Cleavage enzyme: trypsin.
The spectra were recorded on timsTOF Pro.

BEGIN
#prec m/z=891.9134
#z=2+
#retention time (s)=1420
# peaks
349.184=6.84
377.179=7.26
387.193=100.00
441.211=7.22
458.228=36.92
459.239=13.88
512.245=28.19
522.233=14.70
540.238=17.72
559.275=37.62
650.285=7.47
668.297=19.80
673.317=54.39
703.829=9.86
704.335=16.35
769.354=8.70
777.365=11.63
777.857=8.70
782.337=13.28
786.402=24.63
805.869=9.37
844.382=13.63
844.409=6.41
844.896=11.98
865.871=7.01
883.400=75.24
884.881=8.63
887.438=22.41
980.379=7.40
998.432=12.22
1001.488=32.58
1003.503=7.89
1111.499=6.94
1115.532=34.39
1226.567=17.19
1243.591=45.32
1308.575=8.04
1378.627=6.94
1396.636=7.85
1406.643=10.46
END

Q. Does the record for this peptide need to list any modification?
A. No, none to report.

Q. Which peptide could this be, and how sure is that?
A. ATGFYQNNTLNTAPDR [0.99]

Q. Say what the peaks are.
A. 349.184 a4; 377.179 b4; 387.193 y3; 441.211 y4-NH3; 458.228 y4; 512.245 a5; 522.233 b5-H2O; 540.238 b5; 559.275 y5; 650.285 b6-H2O; 668.297 b6; 673.317 y6; 703.829 y12++; 704.335 y12++ isotope; 777.365 y13++; 782.337 b7; 786.402 y7; 805.869 y14++; 883.400 prec-NH3++; 887.438 y8; 1001.488 y9; 1115.532 y10; 1226.567 y11-NH3; 1243.591 y11; 1308.575 b12-NH3; 1378.627 b13-H2O; 1396.636 b13; 1406.643 y12

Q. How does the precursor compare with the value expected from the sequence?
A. Calculated m/z: 891.9239; error: -11.8 ppm.